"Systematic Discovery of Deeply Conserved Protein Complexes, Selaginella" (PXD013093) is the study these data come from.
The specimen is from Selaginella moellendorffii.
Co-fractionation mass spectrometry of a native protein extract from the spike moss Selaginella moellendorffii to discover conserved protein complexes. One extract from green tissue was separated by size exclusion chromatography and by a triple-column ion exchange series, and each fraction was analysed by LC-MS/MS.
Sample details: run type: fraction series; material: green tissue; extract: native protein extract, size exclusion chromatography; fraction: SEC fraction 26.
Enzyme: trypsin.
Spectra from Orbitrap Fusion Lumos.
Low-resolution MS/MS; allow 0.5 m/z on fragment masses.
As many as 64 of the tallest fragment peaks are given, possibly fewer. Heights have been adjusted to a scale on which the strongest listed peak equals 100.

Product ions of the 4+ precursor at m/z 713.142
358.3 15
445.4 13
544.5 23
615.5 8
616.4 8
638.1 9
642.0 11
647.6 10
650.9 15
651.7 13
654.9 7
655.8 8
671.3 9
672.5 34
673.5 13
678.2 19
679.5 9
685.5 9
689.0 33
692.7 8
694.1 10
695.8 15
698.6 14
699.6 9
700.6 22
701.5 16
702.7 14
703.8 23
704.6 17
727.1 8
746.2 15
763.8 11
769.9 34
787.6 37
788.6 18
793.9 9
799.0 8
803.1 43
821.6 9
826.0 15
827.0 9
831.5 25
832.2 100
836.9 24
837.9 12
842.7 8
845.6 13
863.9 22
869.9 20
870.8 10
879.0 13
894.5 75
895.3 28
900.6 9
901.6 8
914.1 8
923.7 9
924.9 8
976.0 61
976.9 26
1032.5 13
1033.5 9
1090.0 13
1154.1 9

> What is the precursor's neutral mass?
The expression (m/z − 1.00728) × 4 evaluates to 2848.539 Da.

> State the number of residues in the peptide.
The peptide has 26 residues.

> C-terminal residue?
Lysine, symbol K.

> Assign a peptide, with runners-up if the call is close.
* FLKPSVAGFLLQKELDYLDGAVSNPK: 99%

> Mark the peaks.
358.3 is y_3, 445.4 is y_4, 544.5 is y_5, 615.5 is y_6, 787.6 is y_8, 900.6 is y_9, 651.7 is b_12^2, 836.9 is b_15^2, 894.5 is b_16^2, 976.0 is b_17^2, 1032.5 is b_18^2, 769.9 is b_21^3, 672.5 is y_7 or b_6, 727.1 is y_20^3 or b_19^3, 788.6 is y_8+i

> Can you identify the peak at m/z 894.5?
The signal at m/z 894.5 corresponds to b_16^2, namely the first 16 residues (FLKPSVAGFLLQKELD), charge 2+.